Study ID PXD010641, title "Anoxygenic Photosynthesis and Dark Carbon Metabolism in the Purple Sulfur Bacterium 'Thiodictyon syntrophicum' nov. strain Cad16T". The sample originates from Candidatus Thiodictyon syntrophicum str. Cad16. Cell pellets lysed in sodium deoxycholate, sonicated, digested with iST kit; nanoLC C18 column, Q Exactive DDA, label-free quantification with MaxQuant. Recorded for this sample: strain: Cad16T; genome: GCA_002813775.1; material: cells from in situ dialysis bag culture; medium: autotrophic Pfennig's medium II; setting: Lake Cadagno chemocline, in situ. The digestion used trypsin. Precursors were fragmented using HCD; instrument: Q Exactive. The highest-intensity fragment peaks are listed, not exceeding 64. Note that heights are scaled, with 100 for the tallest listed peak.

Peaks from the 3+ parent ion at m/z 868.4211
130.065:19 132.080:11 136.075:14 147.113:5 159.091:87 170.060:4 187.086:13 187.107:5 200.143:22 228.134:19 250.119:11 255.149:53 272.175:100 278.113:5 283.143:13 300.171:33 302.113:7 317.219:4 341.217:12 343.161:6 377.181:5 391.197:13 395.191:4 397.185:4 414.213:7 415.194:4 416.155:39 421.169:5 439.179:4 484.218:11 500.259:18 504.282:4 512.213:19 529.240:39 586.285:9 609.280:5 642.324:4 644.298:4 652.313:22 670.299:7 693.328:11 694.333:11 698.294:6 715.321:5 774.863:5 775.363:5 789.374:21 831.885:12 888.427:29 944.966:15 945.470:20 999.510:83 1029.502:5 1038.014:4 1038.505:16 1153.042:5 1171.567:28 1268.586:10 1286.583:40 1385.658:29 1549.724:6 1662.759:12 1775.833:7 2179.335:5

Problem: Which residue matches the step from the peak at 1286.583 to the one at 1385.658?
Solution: The gap amounts to 99.075; the matching residue is valine (V) at residue mass 99.068.

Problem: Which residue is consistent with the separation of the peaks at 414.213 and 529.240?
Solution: Gap: 115.027 | Match: aspartate (D) | Residue mass: 115.027

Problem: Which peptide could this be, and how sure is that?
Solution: WLNDWILNYVDGDPLHSSETTK [99%]

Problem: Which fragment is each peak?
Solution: 272.175 (a2+), 159.091 (W immonium), 999.510 (y9+), 1286.583 (y12+), 529.240 (b4+), 416.155 (int(NDW)), 300.171 (b2+), 1385.658 (y13+), 888.427 (y16++), 1171.567 (y11+), 652.313 (y6+), 789.374 (y7+), 945.470 (y17++ 13C), 228.134 (int(LN)), 512.213 (b4-NH3+), 500.259 (y9++), 1038.505 (b8-NH3+), 944.966 (y17++), 136.075 (Y immonium), 391.197 (int(LNY)), 283.143 (y5++), 1662.759 (y15+), 341.217 (int(ILN)), 831.885 (y15++), 250.119 (int(NY-CO)), 693.328 (y13++), 1268.586 (y12-H2O+), 586.285 (y11++), 302.113 (int(DW)), 1775.833 (y16+), 414.213 (b3+), 343.161 (int(LND)), 698.294 (b5-NH3+), 715.321 (b5+), 775.363 (y14++ 13C), 1029.502 (y18-NH3++), 377.181 (int(NYV)), 278.113 (int(NY)), 774.863 (y14++), 147.113 (y1+), 1038.014 (y18++), 415.194 (int(DWI)), 395.191 (y7++), 397.185 (b3-NH3+), 504.282 (int(ILNY))

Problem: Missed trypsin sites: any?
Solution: None.